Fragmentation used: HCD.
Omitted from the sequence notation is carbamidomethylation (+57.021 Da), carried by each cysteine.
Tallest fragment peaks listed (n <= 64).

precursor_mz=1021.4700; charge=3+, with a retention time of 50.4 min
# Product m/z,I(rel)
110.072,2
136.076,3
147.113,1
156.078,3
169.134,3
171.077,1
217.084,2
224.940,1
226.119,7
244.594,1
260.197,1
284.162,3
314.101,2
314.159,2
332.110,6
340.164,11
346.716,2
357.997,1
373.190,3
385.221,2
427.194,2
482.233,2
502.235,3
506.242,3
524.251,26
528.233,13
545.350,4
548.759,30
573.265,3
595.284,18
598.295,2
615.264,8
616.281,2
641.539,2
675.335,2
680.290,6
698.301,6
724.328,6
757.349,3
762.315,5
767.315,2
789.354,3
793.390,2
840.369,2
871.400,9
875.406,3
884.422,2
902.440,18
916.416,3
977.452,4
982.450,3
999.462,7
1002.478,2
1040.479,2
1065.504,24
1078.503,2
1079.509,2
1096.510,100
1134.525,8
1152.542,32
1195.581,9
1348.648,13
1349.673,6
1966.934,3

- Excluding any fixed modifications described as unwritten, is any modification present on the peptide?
  No, there is none to report.

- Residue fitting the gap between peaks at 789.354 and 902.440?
  Spacing 113.086 -> leucine or isoleucine (L/I), residue mass 113.084.

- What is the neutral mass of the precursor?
  It is 3061.388 Da, since (m/z − 1.00728) × 3 gives that value.

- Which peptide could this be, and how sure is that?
  RVEEMSGLYSPVSEDSTVPQFEAPSPSH (very likely, 90%)

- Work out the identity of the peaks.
  156.078: y1; 340.164: y3; 427.194: y4; 524.251: y5; 595.284: y6; 724.328: y7; 871.400: y8; 999.462: y9; 1096.510: y10; 548.759: y10++; 1195.581: y11; 598.295: y11++; 385.221: b3; 789.354: b7; 902.440: b8; 1065.504: b9; 1152.542: b10; 1348.648: b12; 1966.934: b18; 506.242: y5-H2O; 1078.503: y10-H2O; 884.422: b8-H2O; 1134.525: b10-H2O; 217.084: internal SE; 226.119: internal PQ; 284.162: internal SPV; 314.101: internal SED-H2O; 332.110: internal SED; 373.190: internal PQF; 502.235: internal PQFE; 528.233: internal PVSED; 573.265: internal PQFEA; 615.264: internal PVSEDS; 110.072: immonium H; 136.076: immonium Y; 1079.509: y10-H2O isotope

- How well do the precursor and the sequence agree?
  m/z calculated: 1021.4731. Resulting error: -3.0 ppm.

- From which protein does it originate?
  E3 ubiquitin-protein ligase COP1 (COP1, Q8NHY2), residues 295 to 322.

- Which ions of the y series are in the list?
  y1, y3, y4, y5, y6, y7, y8, y9, y10 and y11.

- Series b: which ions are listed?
  b3, b7, b8, b9, b10, b12 and b18.